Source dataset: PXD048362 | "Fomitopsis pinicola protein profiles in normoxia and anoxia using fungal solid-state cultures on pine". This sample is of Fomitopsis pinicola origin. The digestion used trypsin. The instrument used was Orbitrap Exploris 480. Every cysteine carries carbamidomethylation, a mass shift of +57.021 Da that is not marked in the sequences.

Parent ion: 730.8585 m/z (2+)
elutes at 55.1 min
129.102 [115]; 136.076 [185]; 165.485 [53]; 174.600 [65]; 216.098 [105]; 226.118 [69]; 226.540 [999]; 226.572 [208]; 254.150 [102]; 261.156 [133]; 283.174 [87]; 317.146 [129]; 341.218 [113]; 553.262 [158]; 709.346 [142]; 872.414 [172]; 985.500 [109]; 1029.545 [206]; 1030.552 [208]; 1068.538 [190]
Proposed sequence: GGTIM[Oxidation]IYGVYENK (prob. 99%)
Mods: oxidation on M5
Theoretical neutral mass: 1459.7017 Da
Cleavages seen: 6 of 12
Order not fixed by the main ion series: G1-T3, I4-M5, G8-V9, Y10-E11, N12-K13
Annotated peaks: 1068.538 -> y9-CH4SO, 136.076 -> imm(Y), 872.414 -> y7, 553.262 -> y4, 709.346 -> y6, 261.156 -> y2, 129.102 -> y1-H2O, 985.500 -> y8, 216.098 -> b3